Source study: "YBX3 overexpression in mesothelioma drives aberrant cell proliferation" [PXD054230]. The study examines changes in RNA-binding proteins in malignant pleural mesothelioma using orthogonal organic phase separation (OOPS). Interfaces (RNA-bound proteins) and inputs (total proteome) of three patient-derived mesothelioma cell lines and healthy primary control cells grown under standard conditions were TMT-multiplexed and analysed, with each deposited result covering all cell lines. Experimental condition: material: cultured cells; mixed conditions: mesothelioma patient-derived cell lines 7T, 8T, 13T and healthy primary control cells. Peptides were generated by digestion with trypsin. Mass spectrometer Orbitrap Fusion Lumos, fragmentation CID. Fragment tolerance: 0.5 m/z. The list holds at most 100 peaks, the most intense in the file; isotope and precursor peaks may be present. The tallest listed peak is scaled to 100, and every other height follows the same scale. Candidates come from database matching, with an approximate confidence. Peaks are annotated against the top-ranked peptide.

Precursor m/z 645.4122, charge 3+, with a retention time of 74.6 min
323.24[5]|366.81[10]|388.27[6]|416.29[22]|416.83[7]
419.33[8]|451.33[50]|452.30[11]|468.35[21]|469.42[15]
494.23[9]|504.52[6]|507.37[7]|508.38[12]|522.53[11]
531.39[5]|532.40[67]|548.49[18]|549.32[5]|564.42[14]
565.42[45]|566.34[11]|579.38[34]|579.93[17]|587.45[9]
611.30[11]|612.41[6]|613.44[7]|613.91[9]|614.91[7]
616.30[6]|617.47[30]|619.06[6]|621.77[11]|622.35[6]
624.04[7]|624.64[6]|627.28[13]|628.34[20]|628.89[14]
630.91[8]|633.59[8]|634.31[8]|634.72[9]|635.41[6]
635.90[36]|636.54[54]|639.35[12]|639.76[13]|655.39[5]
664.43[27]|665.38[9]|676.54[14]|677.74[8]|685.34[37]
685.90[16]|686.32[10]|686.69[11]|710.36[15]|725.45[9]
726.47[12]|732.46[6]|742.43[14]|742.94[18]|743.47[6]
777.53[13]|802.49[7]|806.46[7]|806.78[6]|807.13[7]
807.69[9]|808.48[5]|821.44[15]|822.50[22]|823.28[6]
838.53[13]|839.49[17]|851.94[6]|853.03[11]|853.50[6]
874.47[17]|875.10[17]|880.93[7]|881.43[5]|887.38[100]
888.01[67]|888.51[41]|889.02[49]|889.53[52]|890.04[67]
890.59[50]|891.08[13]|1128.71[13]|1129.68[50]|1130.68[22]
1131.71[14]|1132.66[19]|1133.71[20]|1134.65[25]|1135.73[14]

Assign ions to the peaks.
y1 +K[TMTpro] 451.33; y2 +N 565.42; y3 +V 664.43; y4 +I 777.53; b5 2+ 579.38; b6 2+ +I 635.90; b7 2+ +V 685.34; b8 2+ +N 742.43; parent-H2O 3+ 639.76; y1 13C 452.30; y2 13C 566.34; y3 13C 665.38

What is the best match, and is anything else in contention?
[TMTpro]-K[TMTpro]YSGLIVNK[TMTpro]
Match confidence: 0.98

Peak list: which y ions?
y1, y2, y3 and y4.

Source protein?
Dipeptidyl peptidase 9 (DPP9, Q86TI2), residues 43 to 51.